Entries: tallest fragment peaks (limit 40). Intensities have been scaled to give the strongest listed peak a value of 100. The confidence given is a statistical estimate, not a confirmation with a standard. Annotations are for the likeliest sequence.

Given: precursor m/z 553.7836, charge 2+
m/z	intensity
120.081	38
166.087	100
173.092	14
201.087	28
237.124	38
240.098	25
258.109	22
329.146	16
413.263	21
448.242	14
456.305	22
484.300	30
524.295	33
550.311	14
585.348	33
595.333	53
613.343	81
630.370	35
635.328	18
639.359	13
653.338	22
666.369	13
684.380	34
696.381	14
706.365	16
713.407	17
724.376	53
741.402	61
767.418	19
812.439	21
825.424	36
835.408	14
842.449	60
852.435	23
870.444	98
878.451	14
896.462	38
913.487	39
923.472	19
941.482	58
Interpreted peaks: y1 166.087; y2 237.124; b3 413.263; b4 484.300; b5 613.343; b6 741.402; b7 870.444; b8 941.482; b5-H2O 595.333; b6-NH3 724.376; b7-H2O 852.435; b8-H2O 923.472; a4 456.305; a5 585.348; a6 713.407; a7 842.449; a8 913.487; int AE-CO 173.092; int AE 201.087; int EQ-H2O 240.098; int EQ 258.109; int QAE 329.146; immonium F 120.081
Assignment: RKQAEQEAF (99%)
Mods: none
Theoretical neutral mass: 1105.5516 Da
Bonds covered: 6 of 8
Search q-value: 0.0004
Protein match: Thioredoxin domain-containing protein (sco-1, Q17557)
Residues: 80-88
Species: Caenorhabditis elegans
Residues the ladder does not order: R1-Q3

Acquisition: The sample was taken from Caenorhabditis elegans. Sample details: strain: syp-4::ha(ie29); gfp::cosa-1(meIs8); genotype: HA-tagged SYP-4, GFP-tagged COSA-1; material: meiotic nuclei from germline; time: young adult (48 hours after L1); medium: peptone-enriched nematode growth medium with E. coli OP50; treatment: bait: anti-HA antibody (SYP-4::HA); extract: anti-HA immunoprecipitation, in-gel digestion. Cleavage enzyme: chymotrypsin.